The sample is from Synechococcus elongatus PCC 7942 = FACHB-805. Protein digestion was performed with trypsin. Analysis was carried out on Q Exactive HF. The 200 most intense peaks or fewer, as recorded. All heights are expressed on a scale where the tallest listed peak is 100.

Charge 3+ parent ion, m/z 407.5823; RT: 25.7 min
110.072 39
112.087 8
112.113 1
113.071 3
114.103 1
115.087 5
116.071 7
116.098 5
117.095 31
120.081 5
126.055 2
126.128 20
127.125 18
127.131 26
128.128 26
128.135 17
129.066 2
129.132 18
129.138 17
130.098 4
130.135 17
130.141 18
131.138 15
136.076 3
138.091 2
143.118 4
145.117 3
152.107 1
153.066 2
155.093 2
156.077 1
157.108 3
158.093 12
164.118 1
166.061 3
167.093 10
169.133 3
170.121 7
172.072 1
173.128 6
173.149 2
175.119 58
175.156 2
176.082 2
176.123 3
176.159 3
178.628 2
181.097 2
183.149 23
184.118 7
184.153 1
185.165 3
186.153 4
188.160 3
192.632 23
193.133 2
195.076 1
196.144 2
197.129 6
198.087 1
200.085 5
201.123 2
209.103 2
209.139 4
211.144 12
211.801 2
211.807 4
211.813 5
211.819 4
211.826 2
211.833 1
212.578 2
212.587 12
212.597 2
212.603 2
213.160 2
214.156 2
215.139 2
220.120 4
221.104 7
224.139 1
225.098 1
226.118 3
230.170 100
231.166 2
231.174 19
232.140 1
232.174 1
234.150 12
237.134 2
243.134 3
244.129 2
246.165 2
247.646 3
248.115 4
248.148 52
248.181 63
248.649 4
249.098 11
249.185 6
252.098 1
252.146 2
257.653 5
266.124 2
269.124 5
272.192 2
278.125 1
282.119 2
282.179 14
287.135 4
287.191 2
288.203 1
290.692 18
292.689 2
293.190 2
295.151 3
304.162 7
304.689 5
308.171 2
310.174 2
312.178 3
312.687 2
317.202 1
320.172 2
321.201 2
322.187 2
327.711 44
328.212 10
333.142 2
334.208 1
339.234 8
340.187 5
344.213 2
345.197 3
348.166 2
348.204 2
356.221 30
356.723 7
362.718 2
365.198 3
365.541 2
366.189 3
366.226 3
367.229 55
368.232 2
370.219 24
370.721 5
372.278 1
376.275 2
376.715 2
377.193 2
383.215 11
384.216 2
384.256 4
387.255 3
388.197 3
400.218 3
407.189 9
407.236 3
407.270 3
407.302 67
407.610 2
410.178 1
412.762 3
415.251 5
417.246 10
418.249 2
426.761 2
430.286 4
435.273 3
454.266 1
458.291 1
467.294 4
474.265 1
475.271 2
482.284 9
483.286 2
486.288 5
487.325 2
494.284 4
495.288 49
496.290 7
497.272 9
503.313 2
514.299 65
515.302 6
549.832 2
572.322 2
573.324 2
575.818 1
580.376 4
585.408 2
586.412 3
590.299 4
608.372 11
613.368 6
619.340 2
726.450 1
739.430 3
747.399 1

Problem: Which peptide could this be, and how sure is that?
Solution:
* [+229.1629]-HQLVPLER - 0.99

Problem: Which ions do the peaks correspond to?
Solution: imm(H) 110.072; imm(R-NH3) 112.087; reporter ion 126.128; reporter ion 127.125; reporter ion 127.131; reporter ion 128.128; reporter ion 128.135; reporter ion 129.132; reporter ion 129.138; reporter ion 130.135; reporter ion 130.141; reporter ion 131.138; y1-H2O+ 157.108; y1-NH3+ 158.093; y1+ 175.119; y1+ iso1 176.123; b1++ 184.118; whole tag 230.170; whole tag iso1 231.174; whole tag iso2 232.174; b2++ 248.148; b2++ iso1 248.649; y4++ 257.653; y2-NH3+ 287.135; y2+ 304.162; b3++ 304.689; a1+ 339.234; int PLE 340.187; b1+ 367.229; b1+ iso1 368.232; y3-NH3+ 400.218; y3+ 417.246; y3+ iso1 418.249; a2+ 467.294; b2+ 495.288; y4-H2O+ 496.290; y4-NH3+ 497.272; y4+ 514.299; y4+ iso1 515.302; a3+ 580.376; b3+ 608.372; y5+ 613.368; y6+ 726.450